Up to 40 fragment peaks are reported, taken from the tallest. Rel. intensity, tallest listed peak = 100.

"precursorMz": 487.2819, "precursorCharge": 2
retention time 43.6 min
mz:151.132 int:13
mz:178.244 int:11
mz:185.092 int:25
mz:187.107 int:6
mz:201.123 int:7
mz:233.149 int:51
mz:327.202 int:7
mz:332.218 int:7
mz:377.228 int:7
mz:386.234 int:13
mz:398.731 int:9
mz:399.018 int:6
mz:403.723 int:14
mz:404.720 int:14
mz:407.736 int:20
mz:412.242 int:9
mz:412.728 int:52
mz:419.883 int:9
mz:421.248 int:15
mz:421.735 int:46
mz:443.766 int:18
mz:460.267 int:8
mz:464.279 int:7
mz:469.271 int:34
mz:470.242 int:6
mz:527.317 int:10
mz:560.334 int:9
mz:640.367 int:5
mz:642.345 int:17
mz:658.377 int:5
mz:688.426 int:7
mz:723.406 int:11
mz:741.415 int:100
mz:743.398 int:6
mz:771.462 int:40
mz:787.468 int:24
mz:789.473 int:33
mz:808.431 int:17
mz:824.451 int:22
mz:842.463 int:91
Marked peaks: 233.149 [y2 +TL], 332.218 [y3 +V], 560.334 [y5 +LD], 688.426 [y6 +K], 789.473 [y7 +T], 443.766 [y8(2+) +P], 185.092 [b2 +SP], 527.317 [b5 +TKL], 642.345 [b6 +D], 741.415 [b7 +V], 842.463 [b8 +T], 421.735 [b8(2+)], 771.462 [y7-H2O], 386.234 [y7-H2O(2+)], 723.406 [b7-H2O], 824.451 [b8-H2O], 412.728 [b8-H2O(2+)], 201.123 [internal VT], 327.202 [internal PTK]
Peptide call: SPTKLDVTL
How sure: 99%
Competing matches: none found
Modified residues: none
Formula: C43H76N10O15
Precursor mass error: +0.1 ppm
Matched intensity: 69%
Precursor neutral mass: 972.549 Da
Order not shown by the fragments: none

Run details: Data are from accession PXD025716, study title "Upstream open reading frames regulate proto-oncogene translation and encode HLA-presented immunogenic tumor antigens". Organism of origin: Homo sapiens. Sample details: material: CD34-enriched hematopoietic progenitor cells from mobilized blood; clinical group: benign (no hematological malignancy); extract: HLA class I peptides (W6/32 immunoaffinity); method: nano-LC-MS/MS, Orbitrap Fusion Lumos, CID, positive. The analysis was done without digesting the sample with a protease. Precursor fragmentation: CID.